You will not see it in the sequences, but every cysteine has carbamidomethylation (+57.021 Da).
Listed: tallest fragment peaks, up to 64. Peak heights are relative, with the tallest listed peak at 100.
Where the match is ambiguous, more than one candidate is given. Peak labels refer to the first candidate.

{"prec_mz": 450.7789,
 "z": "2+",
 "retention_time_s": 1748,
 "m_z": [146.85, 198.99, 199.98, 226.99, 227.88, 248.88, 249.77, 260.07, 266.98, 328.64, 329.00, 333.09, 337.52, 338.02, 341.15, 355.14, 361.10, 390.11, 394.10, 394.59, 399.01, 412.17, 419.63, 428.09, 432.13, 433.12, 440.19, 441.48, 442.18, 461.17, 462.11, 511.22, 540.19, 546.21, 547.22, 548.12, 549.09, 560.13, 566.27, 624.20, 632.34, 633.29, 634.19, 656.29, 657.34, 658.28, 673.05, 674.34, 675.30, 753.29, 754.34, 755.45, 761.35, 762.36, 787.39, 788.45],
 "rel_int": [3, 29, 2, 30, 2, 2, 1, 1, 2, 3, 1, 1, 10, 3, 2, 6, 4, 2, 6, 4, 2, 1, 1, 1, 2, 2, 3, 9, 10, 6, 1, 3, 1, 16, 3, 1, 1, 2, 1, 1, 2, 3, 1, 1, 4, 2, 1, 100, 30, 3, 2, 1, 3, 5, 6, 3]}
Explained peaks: 361.10 = y3 +TLK; 432.13 = y4 +A; 546.21 = y5 +N; 674.34 = y6 +Q; 337.52 = y6 2+; 787.39 = y7 +L; 394.10 = y7 2+; 226.99 = b2 +LL; 355.14 = b3 +Q; 754.34 = b7; 657.34 = y6-NH3; 338.02 = b3-NH3; 198.99 = a2; 441.48 = prec-H2O 2+; 547.22 = y5 isotope; 675.30 = y6 isotope; 788.45 = y7 isotope
ID: LLQNATLK (firm, 99%)
PTMs: none; Elemental formula: C40H73N11O12; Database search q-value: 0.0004; Precursor neutral mass: 899.543 Da; Order not fixed by the main ion series: T6-L7

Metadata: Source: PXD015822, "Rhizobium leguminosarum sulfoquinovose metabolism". The sample was prepared from Rhizobium cf. leguminosarum. The sample: material: whole cell lysate; treatment: sulfoquinovose. The peptides result from digestion with trypsin. The fragmentation method was CID, and the measurements were made on LTQ Orbitrap Elite. MS2 resolution: low (0.5 m/z tolerance).